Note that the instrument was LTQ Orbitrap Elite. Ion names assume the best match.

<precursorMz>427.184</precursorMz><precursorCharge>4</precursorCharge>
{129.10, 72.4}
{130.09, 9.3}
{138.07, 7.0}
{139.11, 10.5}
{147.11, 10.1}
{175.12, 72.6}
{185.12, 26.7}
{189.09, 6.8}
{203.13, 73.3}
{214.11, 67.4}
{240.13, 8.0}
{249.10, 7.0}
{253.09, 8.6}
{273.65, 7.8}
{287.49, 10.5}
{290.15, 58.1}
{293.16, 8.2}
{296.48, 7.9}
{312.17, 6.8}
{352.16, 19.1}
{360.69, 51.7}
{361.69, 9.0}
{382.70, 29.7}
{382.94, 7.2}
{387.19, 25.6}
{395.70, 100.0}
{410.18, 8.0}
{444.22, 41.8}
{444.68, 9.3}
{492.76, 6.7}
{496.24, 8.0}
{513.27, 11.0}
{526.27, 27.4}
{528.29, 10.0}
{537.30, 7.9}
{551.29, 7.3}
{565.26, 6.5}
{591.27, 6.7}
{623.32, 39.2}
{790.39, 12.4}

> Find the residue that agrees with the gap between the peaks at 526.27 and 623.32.
The difference is 97.05, which corresponds to proline (P), residue mass 97.05.

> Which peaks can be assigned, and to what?
y1 +R 175.12; y2 +D 290.15; y3++ +H 214.11; y4 +V 526.27; y5 +P 623.32; y5++ 312.17; y6++ +P 360.69; b4 496.24; b6++ +S[Phospho]R 410.18; b5-H3PO4 565.26; b7-H3PO4++ 444.68; b10-H3PO4++ 591.27; internal VHD 352.16

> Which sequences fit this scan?
AMRHS[Phospho]RS[Phospho]PPVHDR, 0.99

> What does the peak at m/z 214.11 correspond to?
For m/z 214.11, the assignment is y3++: the last 3 residues (HDR), charge 2+.

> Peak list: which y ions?
y1, y2, y3, y4, y5 and y6.

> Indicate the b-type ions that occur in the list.
b4 and b6.